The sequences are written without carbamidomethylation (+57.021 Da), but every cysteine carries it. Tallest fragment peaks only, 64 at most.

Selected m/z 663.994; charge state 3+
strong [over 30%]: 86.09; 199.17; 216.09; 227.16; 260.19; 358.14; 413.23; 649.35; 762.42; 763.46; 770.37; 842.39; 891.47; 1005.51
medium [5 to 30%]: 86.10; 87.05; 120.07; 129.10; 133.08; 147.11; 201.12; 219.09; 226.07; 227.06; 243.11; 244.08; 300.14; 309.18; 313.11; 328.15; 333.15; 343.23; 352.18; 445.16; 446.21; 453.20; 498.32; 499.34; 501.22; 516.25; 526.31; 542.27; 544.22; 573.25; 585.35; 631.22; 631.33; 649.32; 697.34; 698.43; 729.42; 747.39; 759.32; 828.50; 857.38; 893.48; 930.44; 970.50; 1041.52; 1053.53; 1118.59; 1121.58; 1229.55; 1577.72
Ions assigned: 147.11 = y(1), 260.19 = y(2), 649.35 = y(5), 762.42 = y(6), 891.47 = y(7), 446.21 = y(7)²⁺, 1005.51 = y(8), 1577.72 = y(13), 227.16 = b(2), 413.23 = b(4), 526.31 = b(5), 328.15 = b(6)²⁺, 770.37 = b(7), 857.38 = b(8), 129.10 = y(1)-H2O, 243.11 = y(2)-NH3, 631.33 = y(5)-H2O, 199.17 = a(2), 498.32 = a(5), 86.09 = L/I immonium, 763.46 = y(6) 13C
Match: ILADIEDSQNEIEM(+15.99)LLK
Estimated probability: 0.99
Elemental formula: C85H144N20O32S
Intensity explained: 50%
Bond coverage: 12 of 16
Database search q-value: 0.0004
Protein's organism: Helicobacter pylori
Precursor neutral mass: 1988.960 Da
Residues whose order the peaks leave open: A3-D4, E13-L15

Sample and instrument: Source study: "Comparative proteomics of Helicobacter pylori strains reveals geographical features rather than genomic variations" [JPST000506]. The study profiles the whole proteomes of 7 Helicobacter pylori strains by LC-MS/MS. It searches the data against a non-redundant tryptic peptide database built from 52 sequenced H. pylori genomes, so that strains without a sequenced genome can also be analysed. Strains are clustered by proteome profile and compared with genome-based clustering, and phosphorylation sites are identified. Recorded for this sample: organism: Helicobacter pylori. enzyme=trypsin. Fragment masses are of low resolution, good to about 0.5 m/z.